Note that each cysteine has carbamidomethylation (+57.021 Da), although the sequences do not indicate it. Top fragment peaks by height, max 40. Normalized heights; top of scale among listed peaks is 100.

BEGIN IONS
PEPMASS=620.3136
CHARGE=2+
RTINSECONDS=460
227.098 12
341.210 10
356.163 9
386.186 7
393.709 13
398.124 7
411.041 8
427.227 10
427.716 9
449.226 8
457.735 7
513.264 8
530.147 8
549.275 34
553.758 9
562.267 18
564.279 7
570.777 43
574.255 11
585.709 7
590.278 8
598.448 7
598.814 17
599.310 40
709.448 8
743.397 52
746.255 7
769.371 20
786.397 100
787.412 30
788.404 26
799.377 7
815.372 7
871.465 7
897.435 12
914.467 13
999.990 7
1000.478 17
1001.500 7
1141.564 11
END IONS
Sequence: VPEQPVK(+43.01)EDR, probability 0.40
Measured neutral mass: 1238.613 Da
Marked peaks: 590.28: y4+; 786.40: y6+; 393.71: y6++; 914.47: y7+; 457.74: y7++; 570.78: y9++; 769.37: y6-NH3+; 897.44: y7-NH3+; 449.23: y7-NH3++; 513.26: y8-H2O++; 562.27: y9-NH3++

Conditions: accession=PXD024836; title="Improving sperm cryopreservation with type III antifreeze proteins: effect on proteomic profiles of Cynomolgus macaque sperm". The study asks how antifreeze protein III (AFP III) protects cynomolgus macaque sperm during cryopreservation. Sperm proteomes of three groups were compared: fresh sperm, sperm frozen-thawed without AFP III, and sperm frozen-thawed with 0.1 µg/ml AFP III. Sample details: organism: Macaca fascicularis; material: sperm. Digest: trypsin. Spectrometer: timsTOF Pro.